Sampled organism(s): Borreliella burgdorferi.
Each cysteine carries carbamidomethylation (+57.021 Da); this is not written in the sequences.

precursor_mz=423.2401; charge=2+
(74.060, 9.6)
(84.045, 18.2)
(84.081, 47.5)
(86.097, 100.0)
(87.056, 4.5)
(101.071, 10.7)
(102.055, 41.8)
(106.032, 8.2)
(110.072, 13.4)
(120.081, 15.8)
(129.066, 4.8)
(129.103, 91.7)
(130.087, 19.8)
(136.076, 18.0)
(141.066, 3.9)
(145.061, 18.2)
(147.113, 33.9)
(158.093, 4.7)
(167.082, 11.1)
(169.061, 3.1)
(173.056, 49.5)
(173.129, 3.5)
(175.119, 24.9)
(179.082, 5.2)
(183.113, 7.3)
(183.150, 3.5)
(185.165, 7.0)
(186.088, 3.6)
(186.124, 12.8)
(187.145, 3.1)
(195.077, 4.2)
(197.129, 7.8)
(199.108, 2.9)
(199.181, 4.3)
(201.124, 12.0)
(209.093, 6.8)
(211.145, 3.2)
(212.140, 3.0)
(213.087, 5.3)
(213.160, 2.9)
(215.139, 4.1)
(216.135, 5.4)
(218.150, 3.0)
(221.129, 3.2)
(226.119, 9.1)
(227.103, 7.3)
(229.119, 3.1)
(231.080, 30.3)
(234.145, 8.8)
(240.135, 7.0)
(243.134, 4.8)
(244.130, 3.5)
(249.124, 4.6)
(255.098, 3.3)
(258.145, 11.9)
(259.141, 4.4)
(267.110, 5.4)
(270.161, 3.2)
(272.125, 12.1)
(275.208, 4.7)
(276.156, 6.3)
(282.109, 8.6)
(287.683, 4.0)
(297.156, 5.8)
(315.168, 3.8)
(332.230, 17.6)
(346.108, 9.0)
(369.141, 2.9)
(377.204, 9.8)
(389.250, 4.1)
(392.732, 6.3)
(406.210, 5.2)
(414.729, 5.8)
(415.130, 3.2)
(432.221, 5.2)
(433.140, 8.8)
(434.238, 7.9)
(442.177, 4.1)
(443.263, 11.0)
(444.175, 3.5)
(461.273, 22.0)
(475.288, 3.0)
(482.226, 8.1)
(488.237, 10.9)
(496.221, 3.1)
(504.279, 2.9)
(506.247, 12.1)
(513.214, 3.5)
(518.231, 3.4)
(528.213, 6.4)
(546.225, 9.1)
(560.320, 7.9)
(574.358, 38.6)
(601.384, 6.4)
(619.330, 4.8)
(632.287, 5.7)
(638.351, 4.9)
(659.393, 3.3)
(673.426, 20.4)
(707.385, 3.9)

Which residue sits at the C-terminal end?
Lysine (K).

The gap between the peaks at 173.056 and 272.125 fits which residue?
Spacing 99.069 -> valine (V), residue mass 99.068.

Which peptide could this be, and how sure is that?
#1 GN[Deamidated]VIGISGK: 99%

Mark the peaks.
147.113,y1
461.273,y5
574.358,y6
287.683,y6^2
673.426,y7
173.056,b2
272.125,b3
129.103,y1-H2O
130.087,y1-NH3
186.124,y2-H2O
443.263,y5-H2O
255.098,b3-NH3
145.061,a2
244.130,a3
414.729,prec-NH3^2
240.135,int. GIS-H2O
258.145,int. GIS
315.168,int. GISG
84.081,imm. K-NH3
86.097,imm. L/I

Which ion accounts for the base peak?
Peak at m/z 86.097, assigned imm. L/I: the immonium ion of leucine or isoleucine.

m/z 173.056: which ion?
Ion: b2. m/z: 173.056. Corresponds to the first 2 residues (GN), charge 1+.

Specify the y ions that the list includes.
y1, y5, y6 and y7.

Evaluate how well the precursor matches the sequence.
Error +0.3 ppm vs. calculated m/z 423.2400.